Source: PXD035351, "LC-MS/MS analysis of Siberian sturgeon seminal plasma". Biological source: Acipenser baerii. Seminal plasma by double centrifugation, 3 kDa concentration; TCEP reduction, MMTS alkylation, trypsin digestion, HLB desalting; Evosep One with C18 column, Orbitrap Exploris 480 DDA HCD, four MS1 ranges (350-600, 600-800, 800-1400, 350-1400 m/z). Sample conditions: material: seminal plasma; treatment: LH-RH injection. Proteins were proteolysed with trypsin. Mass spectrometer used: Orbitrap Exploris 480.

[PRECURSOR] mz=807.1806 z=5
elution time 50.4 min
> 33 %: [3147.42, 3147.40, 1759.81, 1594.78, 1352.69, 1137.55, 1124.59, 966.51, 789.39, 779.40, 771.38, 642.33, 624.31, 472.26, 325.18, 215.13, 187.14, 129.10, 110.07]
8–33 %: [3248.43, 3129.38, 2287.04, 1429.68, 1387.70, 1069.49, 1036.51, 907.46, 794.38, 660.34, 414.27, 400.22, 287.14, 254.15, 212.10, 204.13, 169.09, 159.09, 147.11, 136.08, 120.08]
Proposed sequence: LTGQITGLTPGEHGFHVHAFGDNTN[Deamidated]GC[Methylthio]VSAGPHFNPLGK - 0.20 / LTGQITGLTPGEHGFHVHAFGDNTNGC[Methylthio]VSAGPHFNPLGK at M+1 - 0.10
Neutral mass: 4030.867 Da
Marked peaks for the leading candidate:
immonium H 110.07
immonium F 120.08
y1+ 147.11
y2+ 204.13
b3-H2O+ 254.15
int TGQ 287.14
int NPL 325.18
b4+ 400.22
y4+ 414.27
int FNPL 472.26
y9+ 966.51
y11+ 1124.59
y14+ 1429.68
y17+ 1759.81
y30-H2O+ 3129.38
y30+ 3147.40
y31+ 3248.43